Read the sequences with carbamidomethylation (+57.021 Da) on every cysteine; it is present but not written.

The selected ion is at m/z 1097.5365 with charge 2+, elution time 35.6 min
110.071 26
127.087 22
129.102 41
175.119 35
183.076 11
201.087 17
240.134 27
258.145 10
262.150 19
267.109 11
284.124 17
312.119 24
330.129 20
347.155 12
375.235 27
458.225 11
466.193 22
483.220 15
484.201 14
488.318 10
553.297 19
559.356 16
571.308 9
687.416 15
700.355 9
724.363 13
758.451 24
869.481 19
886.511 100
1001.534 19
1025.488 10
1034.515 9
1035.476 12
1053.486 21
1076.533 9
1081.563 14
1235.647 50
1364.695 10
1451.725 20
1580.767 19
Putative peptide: EAEK[+43.0058]LESEHPDQAQAILSR (prob. 85%) / [+43.0058]-EAEKLESEHPDQAQAILSR (prob. 5%)
Same sequence; the site is what is uncertain.
Mods: carbamylation on K4
Formula: C91H148N28O35
Theoretical neutral mass: 2193.0662 Da
Mass error: -3.5 ppm
Backbone bonds with an ion: 15 of 18
Source protein: Spectrin beta chain, non-erythrocytic 1 (SPTBN1, Q01082)
Precursor neutral mass: 2193.058 Da
Annotation, assuming the first: 110.071 [imm(H)], 175.119 [y1], 183.076 [b2-H2O], 201.087 [b2], 262.150 [y2], 267.109 [EH internal], 312.119 [b3-H2O], 330.129 [b3], 375.235 [y3], 483.220 [b4-H2O], 484.201 [b4-NH3], 488.318 [y4], 559.356 [y5], 687.416 [y6], 758.451 [y7], 869.481 [y8-NH3], 886.511 [y8], 1001.534 [y9], 1081.563 [y10-NH3], 1235.647 [y11], 1364.695 [y12], 1451.725 [y13], 1580.767 [y14]

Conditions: Sampled organism(s): Homo sapiens. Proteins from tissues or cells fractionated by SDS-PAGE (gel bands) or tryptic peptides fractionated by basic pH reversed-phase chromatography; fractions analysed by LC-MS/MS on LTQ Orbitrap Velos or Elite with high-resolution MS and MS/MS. Recorded for this sample: clinical group: histologically normal; time: adult; material: CD4+ T cells; extract: SDS-PAGE gel protein fractionation; method: gel fractionation, LTQ Orbitrap Velos; fraction: 40. The proteins had been digested by trypsin. Fragmentation type: HCD.